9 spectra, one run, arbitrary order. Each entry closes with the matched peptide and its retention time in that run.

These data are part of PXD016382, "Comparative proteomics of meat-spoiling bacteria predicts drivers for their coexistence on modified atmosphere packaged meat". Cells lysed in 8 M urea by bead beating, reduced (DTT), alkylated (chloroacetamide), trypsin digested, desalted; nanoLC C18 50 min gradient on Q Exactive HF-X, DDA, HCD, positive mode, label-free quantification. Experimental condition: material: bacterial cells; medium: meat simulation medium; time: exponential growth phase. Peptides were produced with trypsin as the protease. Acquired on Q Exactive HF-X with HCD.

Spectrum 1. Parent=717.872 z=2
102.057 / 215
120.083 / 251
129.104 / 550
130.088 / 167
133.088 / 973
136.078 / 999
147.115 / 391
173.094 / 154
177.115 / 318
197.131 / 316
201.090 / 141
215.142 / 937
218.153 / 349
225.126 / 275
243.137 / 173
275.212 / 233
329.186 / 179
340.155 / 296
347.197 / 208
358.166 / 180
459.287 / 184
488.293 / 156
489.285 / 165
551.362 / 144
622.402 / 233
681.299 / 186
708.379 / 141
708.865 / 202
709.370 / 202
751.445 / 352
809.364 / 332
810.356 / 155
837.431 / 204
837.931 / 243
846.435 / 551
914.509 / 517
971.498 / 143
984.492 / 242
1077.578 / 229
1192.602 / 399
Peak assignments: {"147.115": "y1 +K", "275.212": "y2 +K", "551.362": "y4 +YL", "622.402": "y5 +A", "751.445": "y6 +E", "914.509": "y7 +Y", "1077.578": "y8 +Y", "1192.602": "y9 +D", "243.137": "b2 +EL", "358.166": "b3 +D", "129.104": "y1-H2O", "130.088": "y1-NH3", "225.126": "b2-H2O", "340.155": "b3-H2O", "102.057": "a1", "215.142": "a2", "708.865": "prec-H2O^2", "173.094": "internal-EA-CO", "201.090": "internal-EA", "136.078": "imm. Y", "709.370": "prec-H2O^2+i"}
Possible sequences:
1) ELDYYEAYLKK (99%)
Elution time: 45.1 minutes

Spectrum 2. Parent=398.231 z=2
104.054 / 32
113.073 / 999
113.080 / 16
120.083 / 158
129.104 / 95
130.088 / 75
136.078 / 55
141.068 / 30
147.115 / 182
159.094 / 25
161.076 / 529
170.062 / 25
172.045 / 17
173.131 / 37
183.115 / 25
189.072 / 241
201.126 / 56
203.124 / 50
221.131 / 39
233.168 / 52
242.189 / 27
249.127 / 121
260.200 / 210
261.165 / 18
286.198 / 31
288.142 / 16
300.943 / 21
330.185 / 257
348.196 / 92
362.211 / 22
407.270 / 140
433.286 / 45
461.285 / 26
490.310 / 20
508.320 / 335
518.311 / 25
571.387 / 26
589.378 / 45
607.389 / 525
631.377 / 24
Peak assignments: {"147.115": "y1 +K", "260.200": "y2 +I", "407.270": "y3 +F", "508.320": "y4 +T", "607.389": "y5 +V", "189.072": "b2 +GM", "288.142": "b3 +V", "129.104": "y1-H2O", "130.088": "y1-NH3", "242.189": "y2-H2O", "490.310": "y4-H2O", "589.378": "y5-H2O", "161.076": "a2", "173.131": "internal-VT-CO", "183.115": "internal-VT-H2O", "201.126": "internal-VT", "221.131": "internal-TF-CO", "233.168": "internal-FI-CO", "249.127": "internal-TF", "261.165": "internal-FI", "330.185": "internal-VTF-H2O", "348.196": "internal-VTF", "362.211": "internal-TFI", "461.285": "internal-VTFI", "104.054": "imm. M", "120.083": "imm. F"}
Possible sequences:
1) GMVTFIK (99%)
Elution time: 45.3 minutes

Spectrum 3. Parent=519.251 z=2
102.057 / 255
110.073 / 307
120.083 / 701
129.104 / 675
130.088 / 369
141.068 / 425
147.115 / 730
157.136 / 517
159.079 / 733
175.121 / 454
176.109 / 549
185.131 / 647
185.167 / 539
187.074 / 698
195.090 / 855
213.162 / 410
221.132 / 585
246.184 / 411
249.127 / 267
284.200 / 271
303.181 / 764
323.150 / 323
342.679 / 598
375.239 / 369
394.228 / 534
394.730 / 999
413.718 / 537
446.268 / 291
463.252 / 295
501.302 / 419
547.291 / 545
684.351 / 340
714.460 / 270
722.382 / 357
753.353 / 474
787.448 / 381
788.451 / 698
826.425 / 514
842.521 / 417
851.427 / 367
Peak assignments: {"147.115": "y1 +K", "246.184": "y2 +V", "446.268": "y4 +AE", "722.382": "y6 +FE", "851.427": "y7 +E", "187.074": "b2 +GE", "129.104": "y1-H2O", "130.088": "y1-NH3", "159.079": "a2", "102.057": "imm. E", "120.083": "imm. F"}
Possible sequences:
1) GEEFEAEVK (99%)
Elution time: 35.4 minutes

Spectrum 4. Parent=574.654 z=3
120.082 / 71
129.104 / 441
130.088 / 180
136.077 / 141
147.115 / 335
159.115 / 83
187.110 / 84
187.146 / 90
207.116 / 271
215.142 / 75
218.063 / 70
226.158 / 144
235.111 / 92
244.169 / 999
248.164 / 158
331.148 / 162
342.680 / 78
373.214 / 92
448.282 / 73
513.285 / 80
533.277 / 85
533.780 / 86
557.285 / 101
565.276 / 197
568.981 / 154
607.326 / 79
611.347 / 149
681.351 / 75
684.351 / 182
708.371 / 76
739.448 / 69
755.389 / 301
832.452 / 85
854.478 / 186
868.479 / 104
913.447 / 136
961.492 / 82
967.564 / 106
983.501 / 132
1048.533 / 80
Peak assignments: {"147.115": "y1 +K", "248.164": "y2 +T", "448.282": "y4 +SI", "611.347": "y5 +Y", "739.448": "y6 +K", "854.478": "y7 +D", "967.564": "y8 +L", "513.285": "b4", "684.351": "b6 +NG", "342.680": "b6^2", "755.389": "b7 +A", "868.479": "b8 +L", "983.501": "b9 +D", "681.351": "b12^2 +KYS", "129.104": "y1-H2O", "130.088": "y1-NH3", "568.981": "prec-NH3^3", "136.077": "imm. Y"}
Possible sequences:
1) IRQDNGALDKYSITK (99%)
Elution time: 34.4 minutes

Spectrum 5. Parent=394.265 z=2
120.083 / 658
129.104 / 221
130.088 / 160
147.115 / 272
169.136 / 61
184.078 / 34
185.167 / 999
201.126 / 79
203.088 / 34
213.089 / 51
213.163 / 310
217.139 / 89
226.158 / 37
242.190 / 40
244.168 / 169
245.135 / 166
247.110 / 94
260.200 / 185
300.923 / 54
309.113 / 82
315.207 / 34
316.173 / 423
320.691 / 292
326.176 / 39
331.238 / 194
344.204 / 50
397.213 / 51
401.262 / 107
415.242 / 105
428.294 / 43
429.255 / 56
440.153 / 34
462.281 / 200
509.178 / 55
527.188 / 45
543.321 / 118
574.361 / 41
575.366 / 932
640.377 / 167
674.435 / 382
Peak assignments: {"147.115": "y1 +K", "260.200": "y2 +I", "331.238": "y3 +A", "462.281": "y4 +M", "575.366": "y5 +L", "674.435": "y6 +V", "213.163": "b2 +IV", "129.104": "y1-H2O", "130.088": "y1-NH3", "242.190": "y2-H2O", "185.167": "a2", "203.088": "internal-MA", "217.139": "internal-LM-CO", "245.135": "internal-LM", "316.173": "internal-LMA", "344.204": "internal-VLM", "415.242": "internal-VLMA"}
Possible sequences:
1) IVLMAIK (99%)
Elution time: 49.0 minutes

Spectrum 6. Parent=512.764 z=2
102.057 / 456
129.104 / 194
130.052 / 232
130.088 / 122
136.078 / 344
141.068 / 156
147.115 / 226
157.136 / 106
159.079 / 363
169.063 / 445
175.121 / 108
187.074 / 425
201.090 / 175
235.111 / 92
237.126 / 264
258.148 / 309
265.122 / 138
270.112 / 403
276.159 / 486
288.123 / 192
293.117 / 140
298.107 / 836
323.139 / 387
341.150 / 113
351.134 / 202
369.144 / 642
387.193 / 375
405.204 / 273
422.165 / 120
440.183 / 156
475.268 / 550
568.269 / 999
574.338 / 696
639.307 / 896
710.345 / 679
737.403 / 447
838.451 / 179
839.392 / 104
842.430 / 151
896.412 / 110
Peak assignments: {"175.121": "y1 +R", "475.268": "y4 +SNV", "574.338": "y5 +V", "737.403": "y6 +Y", "838.451": "y7 +T", "187.074": "b2 +DA", "288.123": "b3 +T", "169.063": "b2-H2O", "270.112": "b3-H2O", "159.079": "a2", "136.078": "imm. Y"}
Possible sequences:
1) DATYVSNVR (99%)
Elution time: 31.7 minutes

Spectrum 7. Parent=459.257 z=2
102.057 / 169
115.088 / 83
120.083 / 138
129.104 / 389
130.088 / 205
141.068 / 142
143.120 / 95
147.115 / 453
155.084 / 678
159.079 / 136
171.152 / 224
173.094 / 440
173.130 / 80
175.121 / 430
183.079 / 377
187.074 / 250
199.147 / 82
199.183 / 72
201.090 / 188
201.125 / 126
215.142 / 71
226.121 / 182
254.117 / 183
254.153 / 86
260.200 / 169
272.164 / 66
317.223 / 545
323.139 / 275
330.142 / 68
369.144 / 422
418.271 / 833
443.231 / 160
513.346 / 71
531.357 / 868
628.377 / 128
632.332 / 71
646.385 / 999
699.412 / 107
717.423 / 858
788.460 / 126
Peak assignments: {"147.115": "y1 +K", "260.200": "y2 +L", "317.223": "y3 +G", "418.271": "y4 +T", "531.357": "y5 +L", "646.385": "y6 +D", "717.423": "y7 +A", "788.460": "y8 +A", "201.090": "b2 +EA", "129.104": "y1-H2O", "130.088": "y1-NH3", "201.125": "y4-NH3^2", "513.346": "y5-H2O", "628.377": "y6-H2O", "699.412": "y7-H2O", "183.079": "b2-H2O", "254.117": "b3-H2O", "369.144": "b4-H2O", "102.057": "a1", "173.094": "a2", "141.068": "internal-TG-H2O", "159.079": "internal-TG", "187.074": "internal-AD", "215.142": "internal-LT", "254.153": "internal-LTG-H2O", "272.164": "internal-LTG"}
Possible sequences:
1) EAADLTGLK (99%)
Elution time: 37.0 minutes

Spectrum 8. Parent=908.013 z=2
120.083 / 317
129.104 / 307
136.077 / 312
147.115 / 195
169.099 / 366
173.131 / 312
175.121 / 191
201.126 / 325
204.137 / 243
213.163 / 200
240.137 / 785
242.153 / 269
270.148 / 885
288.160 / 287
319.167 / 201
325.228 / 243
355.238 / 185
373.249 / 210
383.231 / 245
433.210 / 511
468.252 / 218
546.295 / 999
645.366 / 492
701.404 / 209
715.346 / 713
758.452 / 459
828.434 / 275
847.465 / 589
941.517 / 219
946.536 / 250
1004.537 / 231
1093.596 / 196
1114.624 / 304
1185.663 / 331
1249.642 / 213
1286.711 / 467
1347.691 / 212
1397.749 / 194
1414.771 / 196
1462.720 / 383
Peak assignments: {"147.115": "y1 +K", "204.137": "y2 +G", "319.167": "y3 +D", "433.210": "y4 +N", "546.295": "y5 +L", "645.366": "y6 +V", "758.452": "y7 +L", "1114.624": "y10 +DQI", "1185.663": "y11 +A", "1286.711": "y12 +T", "1414.771": "y13 +Q", "201.126": "b2 +IS", "288.160": "b3 +S", "129.104": "y1-H2O", "1397.749": "y13-NH3", "270.148": "b3-H2O", "383.231": "b4-H2O", "173.131": "a2", "213.163": "internal-LV", "242.153": "internal-IQ", "355.238": "internal-QIL"}
Possible sequences:
1) ISSIQTADQILVLNDGK (99%)
Elution time: 53.7 minutes

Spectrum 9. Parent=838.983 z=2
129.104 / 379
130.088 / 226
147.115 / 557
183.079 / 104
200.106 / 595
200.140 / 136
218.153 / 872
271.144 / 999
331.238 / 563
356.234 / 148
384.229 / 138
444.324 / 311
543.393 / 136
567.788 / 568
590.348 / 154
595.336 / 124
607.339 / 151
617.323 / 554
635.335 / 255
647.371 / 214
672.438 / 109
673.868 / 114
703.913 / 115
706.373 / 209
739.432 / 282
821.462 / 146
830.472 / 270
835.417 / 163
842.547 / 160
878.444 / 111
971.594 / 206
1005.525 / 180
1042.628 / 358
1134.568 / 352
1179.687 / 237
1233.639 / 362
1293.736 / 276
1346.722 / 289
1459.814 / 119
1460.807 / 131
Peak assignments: {"147.115": "y1 +K", "218.153": "y2 +A", "331.238": "y3 +L", "444.324": "y4 +L", "543.393": "y5 +V", "672.438": "y6 +E", "842.547": "y8 +GI", "971.594": "y9 +E", "1042.628": "y10 +A", "1179.687": "y11 +H", "590.348": "y11^2", "1293.736": "y12 +N", "647.371": "y12^2", "703.913": "y13^2 +I", "739.432": "y14^2 +A", "200.106": "b2 +AQ", "271.144": "b3 +A", "384.229": "b4 +I", "635.335": "b6 +NH", "706.373": "b7 +A", "835.417": "b8 +E", "1005.525": "b10 +GI", "1134.568": "b11 +E", "567.788": "b11^2", "1233.639": "b12 +V", "617.323": "b12^2", "1346.722": "b13 +L", "673.868": "b13^2", "1459.814": "b14 +L", "129.104": "y1-H2O", "130.088": "y1-NH3", "200.140": "y2-H2O", "183.079": "b2-NH3", "356.234": "a4", "607.339": "a6", "830.472": "prec-NH3^2", "1460.807": "b14+i"}
Possible sequences:
1) AQAINHAEGIEVLLAK (99%)
Elution time: 49.8 minutes